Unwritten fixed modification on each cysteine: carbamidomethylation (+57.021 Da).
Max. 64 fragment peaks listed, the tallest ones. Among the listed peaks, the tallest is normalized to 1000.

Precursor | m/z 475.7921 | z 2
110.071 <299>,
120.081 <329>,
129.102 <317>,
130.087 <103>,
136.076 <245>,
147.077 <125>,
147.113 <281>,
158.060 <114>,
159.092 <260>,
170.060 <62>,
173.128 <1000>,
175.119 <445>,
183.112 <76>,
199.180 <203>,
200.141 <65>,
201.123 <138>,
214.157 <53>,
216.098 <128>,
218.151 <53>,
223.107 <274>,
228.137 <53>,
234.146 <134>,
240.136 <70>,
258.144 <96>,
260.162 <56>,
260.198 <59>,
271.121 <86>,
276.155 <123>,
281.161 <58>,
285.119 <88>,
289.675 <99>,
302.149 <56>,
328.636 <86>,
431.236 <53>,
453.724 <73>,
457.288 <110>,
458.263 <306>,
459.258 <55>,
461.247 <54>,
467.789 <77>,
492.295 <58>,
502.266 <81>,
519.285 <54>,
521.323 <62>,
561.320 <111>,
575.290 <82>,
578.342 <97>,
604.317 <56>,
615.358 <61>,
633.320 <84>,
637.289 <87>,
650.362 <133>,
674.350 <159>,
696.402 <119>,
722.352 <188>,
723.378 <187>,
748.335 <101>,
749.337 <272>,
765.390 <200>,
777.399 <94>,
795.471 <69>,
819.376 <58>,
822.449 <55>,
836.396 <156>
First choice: KAAAVHLLQ 90%
Elemental formula: C43H75N13O11
Precursor mass error: -1.3 ppm
Matched intensity: 12%
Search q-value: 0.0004
Source protein: Tetratricopeptide repeat protein 38 (TTC38, A0A3Q1M6S8)
Protein positions: 459-467
Protein's organism: Bos taurus
Residues the ladder does not order: K1-A2, A3-H6
Peak labels: {"110.071": "H immonium", "147.077": "y(1)", "561.320": "b(6)-NH3", "289.675": "b(6)(2+)", "578.342": "b(6)", "183.112": "b(2)-NH3", "200.141": "b(2)", "492.295": "y(4)-H2O", "281.161": "b(6)-NH3(2+)", "260.162": "y(2)"}

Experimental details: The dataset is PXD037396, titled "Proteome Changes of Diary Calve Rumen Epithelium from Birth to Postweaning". This sample is of Bos taurus origin. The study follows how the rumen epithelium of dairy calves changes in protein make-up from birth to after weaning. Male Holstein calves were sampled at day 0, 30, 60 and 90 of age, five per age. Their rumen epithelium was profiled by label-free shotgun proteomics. Recorded for this sample: strain: Holstein; material: rumen epithelium. The digesting enzyme was trypsin. Tandem mass spectra were obtained on Q Exactive HF by means of HCD fragmentation.